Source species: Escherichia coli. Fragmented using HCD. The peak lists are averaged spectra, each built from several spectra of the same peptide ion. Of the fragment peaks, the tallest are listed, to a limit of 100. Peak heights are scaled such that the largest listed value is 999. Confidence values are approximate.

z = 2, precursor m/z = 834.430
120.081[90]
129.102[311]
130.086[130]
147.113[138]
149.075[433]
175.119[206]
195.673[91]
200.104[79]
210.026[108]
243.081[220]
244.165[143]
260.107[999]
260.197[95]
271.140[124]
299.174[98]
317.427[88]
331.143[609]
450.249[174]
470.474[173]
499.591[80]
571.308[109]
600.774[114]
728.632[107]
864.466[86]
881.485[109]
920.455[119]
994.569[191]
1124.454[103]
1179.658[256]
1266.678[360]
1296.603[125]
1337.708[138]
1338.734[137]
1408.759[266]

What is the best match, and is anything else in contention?
* MQAASGQLQQS(fo)HLLK - 99%

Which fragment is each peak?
{"y1-H2O": 129.102, "y1-NH3": 130.086, "y1": 147.113, "int QA": 200.104, "b2-NH3": 243.081, "b2": 260.107, "y2": 260.197, "int QAA": 271.140, "int GQL": 299.174, "b3": 331.143, "y7-NH3": 864.466, "y7": 881.485, "y8": 994.569, "y10": 1179.658, "y11": 1266.678, "y12": 1337.708, "y13": 1408.759}

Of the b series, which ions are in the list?
b2 and b3.

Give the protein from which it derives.
Large ribosomal subunit protein uL29 (rpmC, P0A7M6), residues 30 to 44.